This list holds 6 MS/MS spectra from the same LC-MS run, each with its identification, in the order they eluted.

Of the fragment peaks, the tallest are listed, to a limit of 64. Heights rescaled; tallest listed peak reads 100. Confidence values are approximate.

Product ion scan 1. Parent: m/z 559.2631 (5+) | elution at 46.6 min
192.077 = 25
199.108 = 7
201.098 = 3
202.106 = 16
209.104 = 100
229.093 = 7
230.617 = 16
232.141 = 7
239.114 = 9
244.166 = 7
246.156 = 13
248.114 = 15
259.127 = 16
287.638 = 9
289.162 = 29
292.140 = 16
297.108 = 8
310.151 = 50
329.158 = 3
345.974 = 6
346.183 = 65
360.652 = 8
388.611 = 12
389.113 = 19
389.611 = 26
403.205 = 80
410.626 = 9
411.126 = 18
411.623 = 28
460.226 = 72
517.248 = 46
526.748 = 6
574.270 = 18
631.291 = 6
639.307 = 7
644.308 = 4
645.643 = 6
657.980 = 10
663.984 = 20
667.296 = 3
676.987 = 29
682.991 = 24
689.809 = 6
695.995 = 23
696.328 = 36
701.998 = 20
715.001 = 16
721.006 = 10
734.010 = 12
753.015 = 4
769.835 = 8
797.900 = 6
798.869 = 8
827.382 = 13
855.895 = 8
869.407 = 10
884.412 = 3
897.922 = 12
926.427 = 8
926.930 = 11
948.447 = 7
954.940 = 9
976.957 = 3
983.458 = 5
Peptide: AHTPTPGIYMGRPTHSGGGGGGGGGGGGGGGGR as its M+1 isotope
Confidence: probable
Alternatives: none
Mods: none | Formula: C113H175N43O39S | Monoisotopic mass: 2790.2753 Da
Ions assigned:
- int TP, 199.11
- y(5)^2, 202.11
- b(2), 209.10
- int GGGG, 229.09
- y(6)^2, 230.62
- y(2), 232.14
- int HT, 239.11
- y(7)^2, 259.13
- y(8)^2, 287.64
- y(3), 289.16
- b(3)-18, 292.14
- b(3), 310.15
- y(4)-17, 329.16
- y(4), 346.18
- y(5), 403.21
- y(6), 460.23
- y(7), 517.25
- y(8), 574.27
- y(9), 631.29
- b(21)^3, 663.98
- b(22)^3, 682.99
- b(23)^3, 702.00
- b(24)^3, 721.01

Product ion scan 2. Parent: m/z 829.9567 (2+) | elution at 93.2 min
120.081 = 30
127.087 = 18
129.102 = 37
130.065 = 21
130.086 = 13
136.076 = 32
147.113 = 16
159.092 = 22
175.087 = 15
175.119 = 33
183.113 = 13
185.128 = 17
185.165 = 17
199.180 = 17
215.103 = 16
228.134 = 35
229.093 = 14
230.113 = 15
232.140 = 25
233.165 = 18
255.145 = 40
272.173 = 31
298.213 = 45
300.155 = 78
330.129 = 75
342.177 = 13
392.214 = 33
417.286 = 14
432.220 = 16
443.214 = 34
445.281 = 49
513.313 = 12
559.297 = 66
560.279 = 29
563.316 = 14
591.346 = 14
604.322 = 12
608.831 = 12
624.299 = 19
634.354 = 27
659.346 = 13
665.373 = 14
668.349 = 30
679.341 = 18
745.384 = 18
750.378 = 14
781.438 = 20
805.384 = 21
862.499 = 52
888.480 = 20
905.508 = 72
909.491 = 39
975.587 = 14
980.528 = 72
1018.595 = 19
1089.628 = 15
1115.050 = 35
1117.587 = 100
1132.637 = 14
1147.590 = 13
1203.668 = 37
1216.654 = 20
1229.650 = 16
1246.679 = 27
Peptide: ADLINNLGTIAK(+43.01)SGTK
Confidence: probable
Alternatives: none
Mods: carbamylation on K12 | Formula: C70H123N21O25 | Monoisotopic mass: 1657.8999 Da
Ions assigned:
- y(1)-18, 129.10
- y(1)-17, 130.09
- y(1), 147.11
- b(3), 300.16
- int INN, 342.18
- y(4), 392.21
- y(5), 563.32
- b(6)-17, 624.30
- y(6), 634.35
- y(9)-17, 888.48
- y(9), 905.51
- y(10), 1018.60
- y(11), 1132.64
- y(12)-17, 1229.65
- y(12), 1246.68

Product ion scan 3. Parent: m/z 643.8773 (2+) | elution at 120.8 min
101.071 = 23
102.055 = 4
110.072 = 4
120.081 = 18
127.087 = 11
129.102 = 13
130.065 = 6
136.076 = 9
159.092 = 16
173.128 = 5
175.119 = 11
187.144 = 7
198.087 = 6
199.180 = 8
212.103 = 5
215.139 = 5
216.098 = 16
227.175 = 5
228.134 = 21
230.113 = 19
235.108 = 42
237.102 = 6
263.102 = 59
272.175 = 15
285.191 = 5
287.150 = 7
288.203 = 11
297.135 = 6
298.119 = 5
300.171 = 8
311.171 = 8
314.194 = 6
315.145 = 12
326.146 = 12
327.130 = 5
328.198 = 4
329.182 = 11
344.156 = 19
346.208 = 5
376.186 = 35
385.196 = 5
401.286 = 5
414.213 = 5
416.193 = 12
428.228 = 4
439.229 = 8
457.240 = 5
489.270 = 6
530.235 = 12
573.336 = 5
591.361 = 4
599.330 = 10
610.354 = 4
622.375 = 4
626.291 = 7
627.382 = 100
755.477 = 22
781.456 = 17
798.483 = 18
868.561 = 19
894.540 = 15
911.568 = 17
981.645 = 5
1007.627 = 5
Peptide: DFLLK(+43.01)PELLR
Confidence: probable
Alternatives: none
Mods: carbamylation on K5 | Formula: C60H99N15O16 | Monoisotopic mass: 1285.7394 Da
Ions assigned:
- imm E, 102.06
- imm F, 120.08
- y(1), 175.12
- int LL-28, 199.18
- int LL, 227.18
- a(2), 235.11
- b(2), 263.10
- int LK(+43.01), 285.19
- y(2), 288.20
- y(5)^2, 314.19
- b(3), 376.19
- y(3), 401.29
- b(4), 489.27
- y(5)-17, 610.35
- y(5), 627.38
- y(6)-17, 781.46
- y(6), 798.48
- y(7)-17, 894.54
- y(7), 911.57
- y(8)-17, 1007.63

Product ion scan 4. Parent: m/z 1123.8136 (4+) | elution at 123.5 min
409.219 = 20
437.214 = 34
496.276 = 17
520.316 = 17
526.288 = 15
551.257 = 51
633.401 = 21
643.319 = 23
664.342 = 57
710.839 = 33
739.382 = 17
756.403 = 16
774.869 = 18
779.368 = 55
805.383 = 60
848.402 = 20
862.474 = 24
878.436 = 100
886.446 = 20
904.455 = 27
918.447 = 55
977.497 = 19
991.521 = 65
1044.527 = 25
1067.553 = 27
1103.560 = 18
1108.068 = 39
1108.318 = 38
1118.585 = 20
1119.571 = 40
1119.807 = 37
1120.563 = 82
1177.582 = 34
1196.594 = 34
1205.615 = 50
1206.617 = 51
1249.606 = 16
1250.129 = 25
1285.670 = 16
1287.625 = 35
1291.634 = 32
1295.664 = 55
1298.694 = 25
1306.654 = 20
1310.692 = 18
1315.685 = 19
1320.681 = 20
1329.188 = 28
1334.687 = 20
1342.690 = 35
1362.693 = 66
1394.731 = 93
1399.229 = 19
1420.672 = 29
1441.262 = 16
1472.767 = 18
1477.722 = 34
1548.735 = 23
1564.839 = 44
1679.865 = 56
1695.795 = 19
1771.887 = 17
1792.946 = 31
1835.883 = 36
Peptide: LGEHNIDVLEGNEQFINAAKIITHPNFN(+0.98)GNTLDNDIM(+15.99)LIK
Confidence: probable
Alternatives: none
Mods: deamidation on N28 and oxidation on M37 | Formula: C197H311N53O65S | Monoisotopic mass: 4491.2380 Da
Ions assigned:
- a(4), 409.22
- b(4), 437.21
- y(4), 520.32
- b(5), 551.26
- y(5), 633.40
- b(6), 664.34
- b(13)^2, 710.84
- b(14)^2, 774.87
- b(7), 779.37
- b(15)^2, 848.40
- y(7), 862.47
- b(8), 878.44
- y(16)-64^2, 886.45
- y(16)^2, 918.45
- y(8), 977.50
- b(9), 991.52
- p-17^4, 1119.57
- b(10), 1120.56
- b(11), 1177.58
- y(32)^3, 1205.62
- y(23)^2, 1285.67
- b(12), 1291.63
- y(12)-64, 1298.69
- y(24)-64^2, 1310.69
- b(24)-17^2, 1320.68
- b(24)^2, 1329.19
- y(24)^2, 1342.69
- y(12), 1362.69
- y(25)^2, 1399.23
- b(13), 1420.67
- y(26)^2, 1472.77
- y(13), 1477.72
- b(14), 1548.74
- b(15), 1695.80
- y(16)-64, 1771.89
- y(16), 1835.88

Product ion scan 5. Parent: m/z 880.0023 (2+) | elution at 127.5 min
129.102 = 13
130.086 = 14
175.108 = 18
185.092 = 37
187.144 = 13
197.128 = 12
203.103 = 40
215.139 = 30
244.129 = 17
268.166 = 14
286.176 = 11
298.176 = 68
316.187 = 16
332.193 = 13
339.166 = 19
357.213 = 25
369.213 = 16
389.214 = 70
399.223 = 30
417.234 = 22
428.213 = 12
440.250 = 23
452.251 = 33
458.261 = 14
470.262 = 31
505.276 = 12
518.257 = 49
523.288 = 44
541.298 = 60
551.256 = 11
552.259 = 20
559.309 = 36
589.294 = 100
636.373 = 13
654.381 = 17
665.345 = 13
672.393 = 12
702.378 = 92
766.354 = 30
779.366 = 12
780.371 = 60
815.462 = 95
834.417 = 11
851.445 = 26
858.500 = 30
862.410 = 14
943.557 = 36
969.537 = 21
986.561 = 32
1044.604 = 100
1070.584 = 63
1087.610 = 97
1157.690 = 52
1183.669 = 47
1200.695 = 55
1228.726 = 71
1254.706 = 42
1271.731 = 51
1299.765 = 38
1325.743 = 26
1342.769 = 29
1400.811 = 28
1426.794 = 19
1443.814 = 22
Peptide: TTLTAAITK(+43.01)ILAEGGGAK
Confidence: probable
Alternatives: none
Mods: carbamylation on K9 | Formula: C76H135N21O26 | Monoisotopic mass: 1757.9887 Da
Ions assigned:
- y(1)-18, 129.10
- y(1)-17, 130.09
- a(2), 175.11
- b(2)-18, 185.09
- int TL-28, 187.14
- int TL-18, 197.13
- b(2), 203.10
- int TL, 215.14
- int TAA, 244.13
- int LTA-18, 268.17
- int LTA, 286.18
- b(3)-18, 298.18
- b(3), 316.19
- y(4), 332.19
- int LTAA, 357.21
- y(5), 389.21
- b(4)-18, 399.22
- b(4), 417.23
- b(5)-18, 470.26
- y(6), 518.26
- b(6)-18, 541.30
- b(6), 559.31
- y(7), 589.29
- y(13)^2, 636.37
- b(7)-18, 654.38
- b(7), 672.39
- y(8), 702.38
- y(9), 815.46
- y(10)-17, 969.54
- y(10), 986.56
- y(11)-17, 1070.58
- y(11), 1087.61
- y(12)-17, 1183.67
- y(12), 1200.70
- y(13)-17, 1254.71
- y(13), 1271.73
- y(14)-17, 1325.74
- y(14), 1342.77
- y(15)-17, 1426.79
- y(15), 1443.81

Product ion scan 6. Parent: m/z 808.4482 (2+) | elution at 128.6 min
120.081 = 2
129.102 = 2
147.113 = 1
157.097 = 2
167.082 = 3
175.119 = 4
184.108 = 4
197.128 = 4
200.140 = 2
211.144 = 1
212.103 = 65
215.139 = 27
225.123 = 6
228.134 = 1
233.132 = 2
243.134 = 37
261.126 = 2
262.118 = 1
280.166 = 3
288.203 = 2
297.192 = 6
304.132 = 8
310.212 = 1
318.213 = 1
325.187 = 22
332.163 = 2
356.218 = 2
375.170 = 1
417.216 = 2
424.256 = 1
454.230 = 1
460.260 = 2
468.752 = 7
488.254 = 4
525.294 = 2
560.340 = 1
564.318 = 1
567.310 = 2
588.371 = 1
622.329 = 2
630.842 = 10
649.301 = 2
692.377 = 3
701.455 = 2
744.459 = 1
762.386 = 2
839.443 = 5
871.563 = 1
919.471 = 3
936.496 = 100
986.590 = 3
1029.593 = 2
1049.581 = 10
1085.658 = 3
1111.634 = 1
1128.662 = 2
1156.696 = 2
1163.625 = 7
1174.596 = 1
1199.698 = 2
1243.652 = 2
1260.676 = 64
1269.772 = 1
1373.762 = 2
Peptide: ELIPNIPFQM(+31.99)LLR
Confidence: probable
Alternatives: none
Mods: dioxidation on M10 | Formula: C74H122N18O20S | Monoisotopic mass: 1614.8803 Da
Ions assigned:
- imm F, 120.08
- y(1), 175.12
- int PN-28, 184.11
- int NI-28, 200.14
- int IP, 211.14
- int PN, 212.10
- a(2), 215.14
- b(2)-18, 225.12
- int NI, 228.13
- b(2), 243.13
- y(2), 288.20
- int IPN, 325.19
- b(3), 356.22
- y(7)^2, 468.75
- y(8)^2, 525.29
- y(4), 564.32
- b(5), 567.31
- y(10)-17^2, 622.33
- y(10)^2, 630.84
- int PFQM(+31.99)L, 649.30
- y(5), 692.38
- int PFQM(+31.99)LL, 762.39
- y(6), 839.44
- y(7)-17, 919.47
- y(7), 936.50
- y(8), 1049.58
- y(9), 1163.63
- y(10)-17, 1243.65
- y(10), 1260.68
- y(11), 1373.76

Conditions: Species of origin: Homo sapiens. UV crosslinking (600 mJ/cm2), lysis, biotinylated 90-mer DNA probe capture of target RNA on streptavidin beads, tryptic digestion; nanoLC C18 120 min gradient on Q Exactive HF, top-20 DDA; Proteome Discoverer 2.2. Sample conditions: strain: SH-SY5Y; material: cells; genotype: stably expressing Tau minigene; treatment: Tau minigene pre-mRNA probe pull-down; extract: RNA antisense purification after UV crosslinking. The digest was prepared with trypsin. The fragmentation method was HCD, and the measurements were made on Q Exactive HF.